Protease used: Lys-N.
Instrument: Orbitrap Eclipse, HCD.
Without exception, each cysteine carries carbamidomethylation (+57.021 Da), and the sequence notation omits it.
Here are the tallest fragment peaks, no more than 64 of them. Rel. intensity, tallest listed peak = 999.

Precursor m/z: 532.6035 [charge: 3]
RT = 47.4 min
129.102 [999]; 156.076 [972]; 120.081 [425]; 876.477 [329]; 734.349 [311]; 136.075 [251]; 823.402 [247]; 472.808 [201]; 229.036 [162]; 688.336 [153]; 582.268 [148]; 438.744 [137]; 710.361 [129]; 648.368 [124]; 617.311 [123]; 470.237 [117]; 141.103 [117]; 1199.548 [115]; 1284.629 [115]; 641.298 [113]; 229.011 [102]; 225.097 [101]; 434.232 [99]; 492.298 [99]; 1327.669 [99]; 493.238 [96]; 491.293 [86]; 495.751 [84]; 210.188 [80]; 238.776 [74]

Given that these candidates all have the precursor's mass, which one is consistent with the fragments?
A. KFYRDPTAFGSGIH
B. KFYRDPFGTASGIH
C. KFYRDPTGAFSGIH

Option: A; peptide: KFYRDPTAFGSGIH. Count the b and y ions that match: 7 for A, 4 for B and 5 for C.

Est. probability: 99%
Marked peaks: y_1 at 156.076; immonium F at 120.081; y_13++ at 734.349; immonium Y at 136.075; y_7 at 688.336; int(FYRD) at 582.268; b_5 at 710.361; y_6 at 617.311; y_5 at 470.237; b_12 at 1327.669